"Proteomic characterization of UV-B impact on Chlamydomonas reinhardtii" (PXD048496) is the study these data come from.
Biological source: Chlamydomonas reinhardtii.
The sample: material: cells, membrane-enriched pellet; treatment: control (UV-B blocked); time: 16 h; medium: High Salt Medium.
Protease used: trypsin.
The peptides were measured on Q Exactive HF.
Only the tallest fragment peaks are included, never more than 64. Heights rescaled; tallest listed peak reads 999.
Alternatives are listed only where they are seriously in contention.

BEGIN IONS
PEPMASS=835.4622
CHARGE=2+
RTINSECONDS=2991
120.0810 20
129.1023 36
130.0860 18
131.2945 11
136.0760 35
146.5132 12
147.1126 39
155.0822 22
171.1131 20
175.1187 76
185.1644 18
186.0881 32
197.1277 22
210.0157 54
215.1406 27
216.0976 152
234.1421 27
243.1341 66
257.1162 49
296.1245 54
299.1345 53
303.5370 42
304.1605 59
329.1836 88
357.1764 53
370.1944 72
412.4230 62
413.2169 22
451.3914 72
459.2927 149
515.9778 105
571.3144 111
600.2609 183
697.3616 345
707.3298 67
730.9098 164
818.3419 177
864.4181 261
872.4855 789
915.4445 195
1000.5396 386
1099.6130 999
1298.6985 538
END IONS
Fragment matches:
- 129.10: y1-H2O
- 130.09: y1-NH3
- 147.11: y1
- 186.09: int. QG
- 215.14: int. LE-CO
- 216.10: b2
- 243.13: int. LE
- 329.18: b3
- 357.18: int. DIQ
- 459.29: y4
- 571.31: b5
- 872.49: y8
- 1000.54: y9
- 1099.61: y10
Best hit: SQLELVQGDIQAQIK
Reliability: 99%
Modifications: none; Molecular formula: C72H124N20O25; Precursor error: +3.1 ppm; Explained intensity: 51%; Bond coverage: 7 of 14; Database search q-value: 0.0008; Residues whose order the peaks leave open: S1-Q2, E4-L5, G8-Q11, A12-I14